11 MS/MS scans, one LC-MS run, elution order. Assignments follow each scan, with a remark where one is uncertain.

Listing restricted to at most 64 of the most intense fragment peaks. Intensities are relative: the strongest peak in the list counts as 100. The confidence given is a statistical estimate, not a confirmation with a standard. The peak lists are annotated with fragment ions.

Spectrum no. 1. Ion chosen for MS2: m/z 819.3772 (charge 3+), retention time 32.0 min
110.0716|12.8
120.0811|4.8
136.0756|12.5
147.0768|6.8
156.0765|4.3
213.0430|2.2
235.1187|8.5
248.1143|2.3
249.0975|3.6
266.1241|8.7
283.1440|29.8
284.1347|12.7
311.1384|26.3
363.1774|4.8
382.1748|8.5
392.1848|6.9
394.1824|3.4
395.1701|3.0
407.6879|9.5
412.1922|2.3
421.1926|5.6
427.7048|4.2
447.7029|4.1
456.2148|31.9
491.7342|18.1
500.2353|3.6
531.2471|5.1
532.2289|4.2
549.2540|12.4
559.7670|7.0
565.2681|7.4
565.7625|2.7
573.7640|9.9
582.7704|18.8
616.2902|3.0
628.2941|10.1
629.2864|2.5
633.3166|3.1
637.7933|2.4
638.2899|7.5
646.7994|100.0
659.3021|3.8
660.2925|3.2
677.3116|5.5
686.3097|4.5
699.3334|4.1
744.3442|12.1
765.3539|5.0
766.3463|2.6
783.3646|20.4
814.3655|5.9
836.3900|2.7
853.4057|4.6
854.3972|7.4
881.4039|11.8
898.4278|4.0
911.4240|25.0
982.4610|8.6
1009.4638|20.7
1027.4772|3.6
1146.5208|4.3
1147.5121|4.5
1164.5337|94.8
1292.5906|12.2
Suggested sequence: unidentified
Measured neutral mass: 2455.110 Da

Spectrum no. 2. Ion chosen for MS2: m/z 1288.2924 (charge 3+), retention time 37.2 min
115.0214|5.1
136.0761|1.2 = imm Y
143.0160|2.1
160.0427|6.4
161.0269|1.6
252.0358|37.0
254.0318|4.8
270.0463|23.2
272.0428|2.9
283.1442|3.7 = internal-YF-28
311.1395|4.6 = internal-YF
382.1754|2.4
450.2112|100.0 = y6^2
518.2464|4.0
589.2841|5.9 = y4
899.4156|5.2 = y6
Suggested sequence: FSLYKQLHRHHLHDADSISSIDSTSSYFNHYR isolated at M+1 (0.60) / something else (0.40)
Measured neutral mass: 3861.855 Da (M+1 peak)

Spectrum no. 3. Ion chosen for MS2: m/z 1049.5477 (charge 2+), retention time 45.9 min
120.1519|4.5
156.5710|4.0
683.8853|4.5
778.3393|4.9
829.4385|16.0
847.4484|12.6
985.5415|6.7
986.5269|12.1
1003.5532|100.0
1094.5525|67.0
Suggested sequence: unassigned
Measured neutral mass: 2097.081 Da

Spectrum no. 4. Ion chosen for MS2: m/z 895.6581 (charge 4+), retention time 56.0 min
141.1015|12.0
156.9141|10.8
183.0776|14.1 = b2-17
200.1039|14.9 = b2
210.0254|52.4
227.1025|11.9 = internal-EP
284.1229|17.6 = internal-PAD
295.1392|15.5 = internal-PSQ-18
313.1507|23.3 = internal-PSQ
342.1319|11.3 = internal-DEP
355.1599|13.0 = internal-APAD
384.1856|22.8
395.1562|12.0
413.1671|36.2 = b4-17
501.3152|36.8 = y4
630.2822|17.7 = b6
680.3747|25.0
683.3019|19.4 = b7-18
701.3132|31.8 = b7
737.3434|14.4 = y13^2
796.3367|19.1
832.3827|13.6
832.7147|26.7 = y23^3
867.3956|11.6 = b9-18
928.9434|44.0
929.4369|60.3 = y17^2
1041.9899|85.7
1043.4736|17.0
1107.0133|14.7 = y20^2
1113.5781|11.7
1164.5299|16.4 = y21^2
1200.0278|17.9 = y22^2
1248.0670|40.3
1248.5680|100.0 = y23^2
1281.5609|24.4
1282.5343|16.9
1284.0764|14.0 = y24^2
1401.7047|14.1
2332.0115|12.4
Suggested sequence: AQETEAAPSQAPADEPEPESAAAQSQEN[+0.9840]QDTRPK (0.30) / AQETEAAPSQAPADEPEPESAAAQSQENQDTRPK isolated at M+1 (0.25) / AQETEAAPSQAPADEPEPESAAAQ[+0.9840]SQENQDTRPK (0.10) / AQETEAAPSQAPADEPEPESAAAQSQ[+0.9840]ENQDTRPK (0.10) / something else (0.25)
Measured neutral mass: 3578.603 Da

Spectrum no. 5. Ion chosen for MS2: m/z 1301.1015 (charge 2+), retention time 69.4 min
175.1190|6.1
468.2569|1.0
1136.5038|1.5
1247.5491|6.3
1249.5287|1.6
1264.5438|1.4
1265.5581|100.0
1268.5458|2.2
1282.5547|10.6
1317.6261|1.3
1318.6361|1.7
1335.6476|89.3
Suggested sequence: unknown
Measured neutral mass: 2600.188 Da

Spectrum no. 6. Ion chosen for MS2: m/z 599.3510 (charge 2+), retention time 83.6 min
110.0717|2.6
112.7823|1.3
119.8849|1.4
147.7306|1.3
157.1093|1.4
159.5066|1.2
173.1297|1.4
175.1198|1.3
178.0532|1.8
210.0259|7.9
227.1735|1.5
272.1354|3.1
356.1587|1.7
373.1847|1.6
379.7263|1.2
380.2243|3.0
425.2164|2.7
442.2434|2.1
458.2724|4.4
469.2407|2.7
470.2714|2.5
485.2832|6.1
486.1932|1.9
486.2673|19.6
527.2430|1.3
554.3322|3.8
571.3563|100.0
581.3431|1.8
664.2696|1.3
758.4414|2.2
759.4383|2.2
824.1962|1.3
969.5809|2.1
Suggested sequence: unassigned
Measured neutral mass: 1196.687 Da

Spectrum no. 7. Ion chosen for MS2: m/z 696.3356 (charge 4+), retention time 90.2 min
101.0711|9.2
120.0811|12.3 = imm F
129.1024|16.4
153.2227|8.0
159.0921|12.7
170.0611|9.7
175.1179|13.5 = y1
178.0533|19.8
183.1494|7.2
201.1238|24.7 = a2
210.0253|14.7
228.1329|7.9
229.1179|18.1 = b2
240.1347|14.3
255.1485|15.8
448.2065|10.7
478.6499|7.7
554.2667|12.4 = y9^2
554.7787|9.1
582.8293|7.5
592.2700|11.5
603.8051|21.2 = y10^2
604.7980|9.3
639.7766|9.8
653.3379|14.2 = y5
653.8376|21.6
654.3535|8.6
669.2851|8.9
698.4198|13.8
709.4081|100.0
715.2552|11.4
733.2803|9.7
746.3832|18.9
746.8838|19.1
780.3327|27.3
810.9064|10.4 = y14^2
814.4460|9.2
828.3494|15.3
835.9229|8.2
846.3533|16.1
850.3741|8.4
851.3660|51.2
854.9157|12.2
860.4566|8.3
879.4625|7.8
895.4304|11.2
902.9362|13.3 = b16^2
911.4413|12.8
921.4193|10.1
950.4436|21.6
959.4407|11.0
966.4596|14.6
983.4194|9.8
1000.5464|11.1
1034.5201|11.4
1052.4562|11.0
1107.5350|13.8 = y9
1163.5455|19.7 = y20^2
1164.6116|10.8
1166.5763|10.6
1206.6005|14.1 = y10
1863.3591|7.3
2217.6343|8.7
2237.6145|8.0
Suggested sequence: DLLDKVM[+15.9949]EMADGIEVEDLPQ[+0.9840]FTTR (0.45) / DLLDKVMEM[+15.9949]ADGIEVEDLPQ[+0.9840]FTTR (0.25) / something else (0.30)
Measured neutral mass: 2781.313 Da

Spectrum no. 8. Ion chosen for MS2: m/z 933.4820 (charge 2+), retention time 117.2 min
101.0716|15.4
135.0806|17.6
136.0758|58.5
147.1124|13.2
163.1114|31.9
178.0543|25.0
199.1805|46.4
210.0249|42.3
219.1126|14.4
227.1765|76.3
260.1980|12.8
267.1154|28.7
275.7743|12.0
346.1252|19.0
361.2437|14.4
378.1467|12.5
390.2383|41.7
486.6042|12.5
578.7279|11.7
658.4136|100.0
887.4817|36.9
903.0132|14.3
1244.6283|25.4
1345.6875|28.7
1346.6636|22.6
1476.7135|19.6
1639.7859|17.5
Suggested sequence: no peptide assigned
Measured neutral mass: 1864.949 Da

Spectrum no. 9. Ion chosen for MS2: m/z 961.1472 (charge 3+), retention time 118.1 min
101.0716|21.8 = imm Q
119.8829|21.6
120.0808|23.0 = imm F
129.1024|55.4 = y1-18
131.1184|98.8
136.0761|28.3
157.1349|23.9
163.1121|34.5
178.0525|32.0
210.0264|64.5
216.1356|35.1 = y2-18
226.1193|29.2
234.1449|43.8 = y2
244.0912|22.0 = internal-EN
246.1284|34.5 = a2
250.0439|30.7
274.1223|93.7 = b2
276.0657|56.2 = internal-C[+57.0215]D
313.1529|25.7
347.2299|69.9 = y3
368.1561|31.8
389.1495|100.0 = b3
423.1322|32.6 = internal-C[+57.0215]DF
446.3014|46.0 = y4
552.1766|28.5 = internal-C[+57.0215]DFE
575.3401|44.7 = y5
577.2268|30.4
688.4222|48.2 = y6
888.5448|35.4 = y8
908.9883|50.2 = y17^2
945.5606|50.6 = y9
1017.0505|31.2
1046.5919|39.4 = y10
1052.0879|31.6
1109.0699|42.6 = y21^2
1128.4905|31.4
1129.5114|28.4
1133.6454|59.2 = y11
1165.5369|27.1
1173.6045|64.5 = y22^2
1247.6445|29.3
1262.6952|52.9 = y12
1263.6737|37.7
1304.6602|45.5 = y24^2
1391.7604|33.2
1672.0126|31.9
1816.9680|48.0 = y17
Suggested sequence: IC[+57.0215]DFENASKPQ[+0.9840]SIQESTGSIIEVLSK (0.50) / IC[+57.0215]DFENASKPQSIQ[+0.9840]ESTGSIIEVLSK (0.35) / IC[+57.0215]DFEN[+0.9840]ASKPQSIQESTGSIIEVLSK (0.05)
From protein: Peroxisomal multifunctional enzyme type 2 (HSD17B4, P51659); Species: Homo sapiens; Measured neutral mass: 2880.420 Da

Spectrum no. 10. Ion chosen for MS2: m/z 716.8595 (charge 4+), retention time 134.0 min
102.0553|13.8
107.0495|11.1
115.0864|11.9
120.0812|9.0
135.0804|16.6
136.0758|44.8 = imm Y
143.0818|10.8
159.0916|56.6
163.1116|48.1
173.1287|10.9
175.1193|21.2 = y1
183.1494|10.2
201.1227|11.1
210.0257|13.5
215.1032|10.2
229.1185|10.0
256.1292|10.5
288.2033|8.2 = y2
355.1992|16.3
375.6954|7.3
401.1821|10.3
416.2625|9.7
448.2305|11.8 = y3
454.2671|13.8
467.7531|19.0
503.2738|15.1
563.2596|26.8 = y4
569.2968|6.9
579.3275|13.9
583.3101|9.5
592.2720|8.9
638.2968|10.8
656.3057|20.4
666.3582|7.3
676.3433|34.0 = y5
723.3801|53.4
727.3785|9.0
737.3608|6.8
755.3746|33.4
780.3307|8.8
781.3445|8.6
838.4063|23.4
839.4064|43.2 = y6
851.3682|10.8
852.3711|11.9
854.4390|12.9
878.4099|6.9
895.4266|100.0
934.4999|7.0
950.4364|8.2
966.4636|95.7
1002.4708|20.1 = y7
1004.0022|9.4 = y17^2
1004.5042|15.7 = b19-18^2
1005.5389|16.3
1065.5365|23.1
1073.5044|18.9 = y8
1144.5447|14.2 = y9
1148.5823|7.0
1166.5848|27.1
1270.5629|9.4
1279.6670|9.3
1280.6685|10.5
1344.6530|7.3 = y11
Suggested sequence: GLQC[+57.0215]TRAAPLDSIHSLAAYYIDC[+57.0215]IR (0.90)
Cleavages seen: 11 of 24; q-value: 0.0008; From protein: Fatty acid synthase (FASN, P49327); Species: Homo sapiens; Measured neutral mass: 2863.409 Da; Specificity: one end was not made by the enzyme

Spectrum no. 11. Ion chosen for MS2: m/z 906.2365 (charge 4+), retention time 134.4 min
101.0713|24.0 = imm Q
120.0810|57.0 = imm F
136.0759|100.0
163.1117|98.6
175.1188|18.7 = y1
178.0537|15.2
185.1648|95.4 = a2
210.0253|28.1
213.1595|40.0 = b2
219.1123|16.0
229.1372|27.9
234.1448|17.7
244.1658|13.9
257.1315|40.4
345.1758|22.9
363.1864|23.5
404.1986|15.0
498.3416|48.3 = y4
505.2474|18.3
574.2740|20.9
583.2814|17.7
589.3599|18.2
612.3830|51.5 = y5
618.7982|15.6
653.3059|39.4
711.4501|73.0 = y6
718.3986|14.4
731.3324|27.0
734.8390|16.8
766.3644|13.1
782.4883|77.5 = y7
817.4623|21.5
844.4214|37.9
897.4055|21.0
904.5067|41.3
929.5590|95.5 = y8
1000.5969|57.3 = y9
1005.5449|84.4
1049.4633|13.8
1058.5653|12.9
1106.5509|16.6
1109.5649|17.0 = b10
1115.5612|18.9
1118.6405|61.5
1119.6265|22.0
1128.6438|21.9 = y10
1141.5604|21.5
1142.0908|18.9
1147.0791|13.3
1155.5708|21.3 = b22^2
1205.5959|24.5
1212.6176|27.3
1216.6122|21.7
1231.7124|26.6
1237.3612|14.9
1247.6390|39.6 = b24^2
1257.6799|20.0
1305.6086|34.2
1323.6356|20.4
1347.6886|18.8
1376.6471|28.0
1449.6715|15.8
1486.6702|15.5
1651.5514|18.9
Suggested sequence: VIGTLEEVHMPQN[+0.9840]GINHPGITALAQAFAVNPLLR (0.70) / VIGTLEEVHMPQNGIN[+0.9840]HPGITALAQAFAVNPLLR (0.15) / something else (0.15)
From protein: Ran GTPase-activating protein 1 (RANGAP1, P46060); Species: Homo sapiens; Measured neutral mass: 3620.917 Da

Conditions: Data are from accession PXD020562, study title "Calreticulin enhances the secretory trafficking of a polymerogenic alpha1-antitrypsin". Species: Homo sapiens. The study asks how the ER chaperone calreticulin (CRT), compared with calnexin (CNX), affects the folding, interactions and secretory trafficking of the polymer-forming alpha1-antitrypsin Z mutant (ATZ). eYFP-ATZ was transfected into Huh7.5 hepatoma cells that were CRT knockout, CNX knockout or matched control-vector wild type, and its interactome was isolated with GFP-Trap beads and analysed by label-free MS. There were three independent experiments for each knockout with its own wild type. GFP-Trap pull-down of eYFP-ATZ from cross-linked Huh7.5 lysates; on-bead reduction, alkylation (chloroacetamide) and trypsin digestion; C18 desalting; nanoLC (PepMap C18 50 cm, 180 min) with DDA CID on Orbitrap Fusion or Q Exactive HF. The sample: strain: Huh7.5; material: hepatoma cells; treatment: transfected with eYFP-ATZ; extract: GFP-Trap pull-down of eYFP-ATZ. enzyme=trypsin. Note that fragmentation was by HCD.